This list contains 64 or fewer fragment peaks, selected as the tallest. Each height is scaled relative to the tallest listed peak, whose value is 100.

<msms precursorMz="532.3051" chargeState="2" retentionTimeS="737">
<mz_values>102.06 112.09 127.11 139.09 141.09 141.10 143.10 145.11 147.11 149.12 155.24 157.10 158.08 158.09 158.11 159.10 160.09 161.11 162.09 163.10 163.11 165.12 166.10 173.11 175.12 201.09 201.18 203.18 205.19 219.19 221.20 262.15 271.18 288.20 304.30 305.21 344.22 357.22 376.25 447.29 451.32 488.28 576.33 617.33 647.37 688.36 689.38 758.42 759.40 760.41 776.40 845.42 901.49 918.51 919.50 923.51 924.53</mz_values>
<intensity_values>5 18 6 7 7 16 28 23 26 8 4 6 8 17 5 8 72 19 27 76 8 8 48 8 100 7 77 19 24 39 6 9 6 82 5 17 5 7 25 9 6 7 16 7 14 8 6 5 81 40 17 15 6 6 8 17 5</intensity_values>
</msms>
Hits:
#1 (itraq8)-AAEAELR - firm, 99%
Matched intensity: 30%
Backbone bonds with an ion: 6 of 6
Neutral mass: 1062.596 Da
Order not fixed by the main ion series: none
Marked peaks: 175.12 y1, 288.20 y2, 488.28 y4, 617.33 y5, 688.36 y6, 376.25 b1, 447.29 b2, 576.33 b3, 647.37 b4, 776.40 b5, 158.09 y1-NH3, 271.18 y2-NH3, 102.06 imm(E), 112.09 imm(R-NH3), 305.21 whole tag

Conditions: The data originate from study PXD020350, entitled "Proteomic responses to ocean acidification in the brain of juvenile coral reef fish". The sample was prepared from Acanthochromis polyacanthus. Recorded for this sample: material: whole brain; time: juvenile, 5 weeks old; extract: protein, tryptic peptides, SCX fractionated; mixed channels: control and elevated CO2 (short-term, long-term, inter-generational) for sensitive and tolerant parental phenotypes. Cleavage enzyme: trypsin. Acquired on Q Exactive HF.